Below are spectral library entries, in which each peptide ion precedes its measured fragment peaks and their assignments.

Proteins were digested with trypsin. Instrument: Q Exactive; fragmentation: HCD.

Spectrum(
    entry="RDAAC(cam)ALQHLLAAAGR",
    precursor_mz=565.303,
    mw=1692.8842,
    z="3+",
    ms2=[(101.071, 13, "imm Q"), (110.072, 100, "imm H"), (120.081, 9), (132.076, 9), (144.048, 41), (158.093, 9, "y1-NH3+"), (175.120, 14, "y1+"), (178.053, 29), (210.025, 50), (251.151, 7, "int. HL"), (264.072, 7), (277.641, 9), (296.044, 10), (323.143, 8, "b6++"), (337.072, 10), (338.056, 9), (374.215, 13, "y4+"), (404.744, 16, "y8++"), (445.252, 42, "y5+"), (498.240, 9), (503.731, 10, "b9-NH3++"), (512.244, 43, "b9++"), (554.792, 8), (558.336, 98, "y6+"), (559.626, 8, "precursor-NH3+++"), (568.785, 10, "b10++"), (574.239, 8, "b5+"), (617.286, 9, "a6+"), (637.331, 10), (645.279, 49, "b6+"), (671.422, 57, "y7+"), (708.366, 15), (730.364, 15, "a7+"), (758.364, 38, "b7+"), (808.479, 38, "y8+"), (855.434, 22), (858.423, 12, "a8+"), (886.420, 82, "b8+"), (936.534, 14, "y9+"), (944.553, 8)]
)
Certainty: near certain

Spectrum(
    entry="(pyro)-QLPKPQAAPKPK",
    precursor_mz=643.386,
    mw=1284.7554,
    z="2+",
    ms2=[(110.072, 17), (129.102, 57, "y1-H2O+"), (130.086, 6, "y1-NH3+"), (147.113, 16, "y1+"), (159.076, 6), (160.042, 5), (178.053, 38), (183.149, 6), (210.025, 24), (211.144, 6), (226.119, 8), (226.130, 6), (226.155, 100, "y2-H2O+"), (244.166, 57, "y2+"), (295.589, 4), (304.394, 5), (305.004, 4), (368.191, 8, "int. PQAA"), (371.987, 5), (418.754, 7, "y8++"), (469.313, 13, "y4+"), (522.306, 5, "int. PKPQA"), (531.326, 13, "y10++"), (593.340, 29, "int. PKPQAA"), (611.379, 8), (634.388, 5), (709.837, 8), (789.452, 8), (817.453, 13, "b8+"), (836.497, 65, "y8+"), (1042.600, 19, "b10+"), (1052.971, 5)]
)
Certainty: near certain

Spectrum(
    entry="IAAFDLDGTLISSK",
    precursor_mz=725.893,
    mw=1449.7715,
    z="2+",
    ms2=[(119.914, 15), (120.081, 35, "imm F"), (146.817, 12), (157.133, 43, "a2+"), (163.112, 55), (178.053, 22), (178.760, 16), (185.129, 100, "b2+"), (210.025, 33), (212.159, 16), (256.166, 53, "b3+"), (321.177, 30, "y3+"), (334.138, 16, "int. AFD"), (564.410, 15), (705.416, 31, "y7+"), (820.433, 46, "y8+"), (933.533, 23, "y9+"), (952.507, 15), (972.575, 28), (1048.542, 55, "y10+"), (1120.320, 18), (1195.617, 24, "y11+"), (1266.649, 25, "y12+")]
)
Certainty: near certain

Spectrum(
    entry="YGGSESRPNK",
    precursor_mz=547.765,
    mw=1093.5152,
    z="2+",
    ms2=[(102.056, 3, "imm E"), (110.072, 3), (129.103, 9, "y1-H2O+"), (136.076, 100, "imm Y"), (145.061, 3, "int. GS"), (147.112, 7, "y1+"), (148.076, 6), (187.071, 3), (193.098, 9, "a2+"), (211.887, 4), (221.091, 28, "b2+"), (239.327, 4), (278.114, 9, "b3+"), (319.199, 4), (327.143, 3), (358.206, 6, "y3+"), (409.213, 3, "y7++"), (437.724, 14, "y8++"), (466.235, 17, "y9++"), (514.311, 5, "y4+"), (538.758, 6, "precursor-H2O++"), (583.322, 4), (584.311, 6, "y5-NH3+"), (601.344, 20, "y5+"), (691.357, 6), (692.369, 4), (730.384, 14, "y6+"), (737.322, 7, "b7+"), (746.337, 5), (803.364, 8), (817.415, 12, "y7+"), (856.429, 4, "y8-H2O+"), (874.434, 33, "y8+"), (877.424, 4), (913.450, 5, "y9-H2O+"), (914.430, 8, "y9-NH3+"), (931.460, 64, "y9+"), (948.418, 4, "b9+")]
)
Certainty: near certain

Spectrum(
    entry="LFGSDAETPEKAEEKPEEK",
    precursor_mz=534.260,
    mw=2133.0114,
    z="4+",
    ms2=[(102.056, 12, "imm E"), (120.081, 100, "imm F"), (129.103, 32, "y1-H2O+"), (130.087, 16, "y1-NH3+"), (147.113, 27, "y1+"), (173.093, 9, "int. AE-CO"), (175.145, 7), (201.086, 7, "int. AE"), (205.098, 7, "int. FG"), (210.026, 9), (227.103, 7, "int. PE"), (233.165, 43, "a2+"), (242.078, 13, "int. GSD-H2O"), (258.146, 12, "y2-H2O+"), (260.087, 9, "int. GSD"), (261.161, 14, "b2+"), (272.170, 7), (276.154, 11, "y2+"), (322.039, 8), (323.040, 9), (502.250, 28, "y4+"), (619.298, 7), (645.226, 11), (657.334, 41, "y11++"), (707.858, 21, "y12++"), (763.369, 8, "y13-H2O++"), (772.376, 10, "y13++"), (777.394, 20), (792.297, 16), (807.901, 15, "y14++"), (812.421, 9), (865.406, 15, "b16++"), (865.923, 10), (888.433, 10, "y7+"), (893.347, 12), (921.346, 28), (937.444, 8, "y17++"), (937.934, 12), (959.456, 10, "y8+"), (1313.642, 9, "y11+")]
)
Certainty: near certain

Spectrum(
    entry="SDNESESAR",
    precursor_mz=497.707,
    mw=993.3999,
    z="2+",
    ms2=[(102.055, 5, "imm E"), (110.072, 24), (115.051, 9), (129.103, 14), (131.081, 7), (143.118, 5), (147.113, 9), (157.061, 33), (175.071, 28, "a2+"), (175.119, 21, "y1+"), (185.057, 6, "b2-H2O+"), (199.072, 5), (202.083, 5, "int. DN-CO"), (203.066, 25, "b2+"), (209.104, 5), (216.098, 8, "int. NE-CO"), (226.082, 9, "int. NE-H2O"), (230.078, 7, "int. DN"), (244.094, 10, "int. NE"), (246.156, 8, "y2+"), (299.099, 5, "b3-H2O+"), (316.164, 4, "y3-NH3+"), (317.112, 7, "b3+"), (333.188, 32, "y3+"), (342.094, 4), (378.667, 11), (379.652, 6), (411.116, 5), (444.220, 6, "y4-H2O+"), (462.233, 28, "y4+"), (549.165, 7), (549.263, 100, "y5+"), (660.293, 11, "y6-H2O+"), (678.307, 34, "y6+"), (757.314, 5), (775.329, 16, "y7-NH3+"), (792.348, 47, "y7+"), (890.344, 9, "y8-NH3+"), (907.373, 5, "y8+"), (918.339, 12)]
)
Certainty: near certain